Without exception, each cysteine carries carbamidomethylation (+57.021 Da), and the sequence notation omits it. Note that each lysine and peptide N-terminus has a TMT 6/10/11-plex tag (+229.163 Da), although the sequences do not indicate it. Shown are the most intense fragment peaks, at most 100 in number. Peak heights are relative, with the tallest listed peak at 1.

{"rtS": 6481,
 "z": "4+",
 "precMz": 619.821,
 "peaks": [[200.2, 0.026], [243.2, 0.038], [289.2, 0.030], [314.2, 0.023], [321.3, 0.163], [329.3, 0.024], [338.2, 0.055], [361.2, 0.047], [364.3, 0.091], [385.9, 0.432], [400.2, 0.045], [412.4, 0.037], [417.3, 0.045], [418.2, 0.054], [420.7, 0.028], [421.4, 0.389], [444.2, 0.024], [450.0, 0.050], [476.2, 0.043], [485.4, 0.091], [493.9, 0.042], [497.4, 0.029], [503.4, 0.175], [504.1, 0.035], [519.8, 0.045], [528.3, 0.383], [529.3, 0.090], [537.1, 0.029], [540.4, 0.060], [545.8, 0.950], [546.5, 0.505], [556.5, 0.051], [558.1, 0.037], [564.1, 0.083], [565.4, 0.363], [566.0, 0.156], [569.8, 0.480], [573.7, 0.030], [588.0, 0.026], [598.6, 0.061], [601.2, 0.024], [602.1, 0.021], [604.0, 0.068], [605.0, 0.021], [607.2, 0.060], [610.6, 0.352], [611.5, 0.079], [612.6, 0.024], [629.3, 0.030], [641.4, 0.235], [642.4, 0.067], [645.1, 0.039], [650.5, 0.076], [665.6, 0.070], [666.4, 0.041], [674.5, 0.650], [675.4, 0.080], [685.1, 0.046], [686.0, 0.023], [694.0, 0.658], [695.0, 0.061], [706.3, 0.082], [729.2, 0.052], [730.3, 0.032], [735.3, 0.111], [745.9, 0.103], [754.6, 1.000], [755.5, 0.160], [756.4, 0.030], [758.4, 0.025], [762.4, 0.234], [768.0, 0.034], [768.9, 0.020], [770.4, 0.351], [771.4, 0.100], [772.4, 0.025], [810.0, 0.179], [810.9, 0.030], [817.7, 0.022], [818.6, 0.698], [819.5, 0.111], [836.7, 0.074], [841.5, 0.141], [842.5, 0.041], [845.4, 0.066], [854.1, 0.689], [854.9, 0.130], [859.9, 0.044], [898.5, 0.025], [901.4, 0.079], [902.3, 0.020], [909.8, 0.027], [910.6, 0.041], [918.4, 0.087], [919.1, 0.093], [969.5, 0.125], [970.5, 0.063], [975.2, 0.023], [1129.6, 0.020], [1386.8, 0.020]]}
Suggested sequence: VAQLEAQCQEPCKDSVR (prob. 99%)
Elemental formula: C97[13C]8H176N28[15N]2O34S2; Matched intensity: 68%; Residues the ladder does not order: P11-C12, S15-R17
Ion assignments: 321.3 b4^2, 329.3 b1, 361.2 y3, 385.9 b5^2, 400.2 b2, 417.3 y5^2, 421.4 b6^2, 476.2 y4, 485.4 b7^2, 503.4 y10^3, 528.3 b3, 529.3 b3 iso1, 545.8 y7^2 or y11^3, 565.4 b8^2, 569.8 y12^3, 610.6 y8^2, 629.3 b9^2, 641.4 b4, 642.4 b4 iso1, 674.5 y9^2, 694.0 b10^2, 754.6 y10^2, 770.4 b5, 771.4 b5 iso1, 818.6 y11^2, 841.5 b6, 842.5 b6 iso1, 854.1 y12^2, 918.4 y13^2, 969.5 b7, 970.5 b7 iso1, 1129.6 b8, 1386.8 b10

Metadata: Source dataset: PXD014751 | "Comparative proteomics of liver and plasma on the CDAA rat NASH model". The origin of the sample is Rattus norvegicus. Conditions of this sample: strain: Han Wistar (RjHan:WI); time: 12 weeks on diet; diet: CDAA and CSAA animals mixed in one TMT plex. Proteins were subjected to digestion with trypsin. The measurements used Orbitrap Fusion Lumos as the mass spectrometer and CID for fragmentation. Fragment m/z values are accurate only to about 0.5.